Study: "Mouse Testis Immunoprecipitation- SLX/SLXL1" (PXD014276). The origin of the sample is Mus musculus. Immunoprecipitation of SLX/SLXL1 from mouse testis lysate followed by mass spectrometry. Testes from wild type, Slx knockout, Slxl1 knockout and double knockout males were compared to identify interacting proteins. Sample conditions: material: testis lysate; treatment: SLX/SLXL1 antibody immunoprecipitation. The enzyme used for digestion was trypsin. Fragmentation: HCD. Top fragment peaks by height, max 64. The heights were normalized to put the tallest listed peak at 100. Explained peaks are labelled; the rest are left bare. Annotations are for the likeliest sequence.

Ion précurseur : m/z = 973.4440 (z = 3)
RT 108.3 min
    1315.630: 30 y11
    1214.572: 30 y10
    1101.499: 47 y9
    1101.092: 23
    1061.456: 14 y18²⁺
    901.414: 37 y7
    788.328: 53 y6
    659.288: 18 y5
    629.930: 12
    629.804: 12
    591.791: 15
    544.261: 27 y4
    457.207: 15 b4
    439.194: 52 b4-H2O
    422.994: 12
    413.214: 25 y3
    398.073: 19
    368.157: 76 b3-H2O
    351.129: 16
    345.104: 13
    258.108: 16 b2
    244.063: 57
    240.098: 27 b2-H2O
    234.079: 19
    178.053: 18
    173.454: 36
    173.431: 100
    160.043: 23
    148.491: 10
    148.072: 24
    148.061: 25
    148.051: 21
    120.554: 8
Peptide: EQQALNLSEC[Carbamidomethyl]SQSQTLEAIEDMHEK, probability 90%
Molecular formula: C118H192N34O48S2; Calculated mass: 2917.3070 Da; Explained intensity: 50%; Bonds covered: 11 of 24; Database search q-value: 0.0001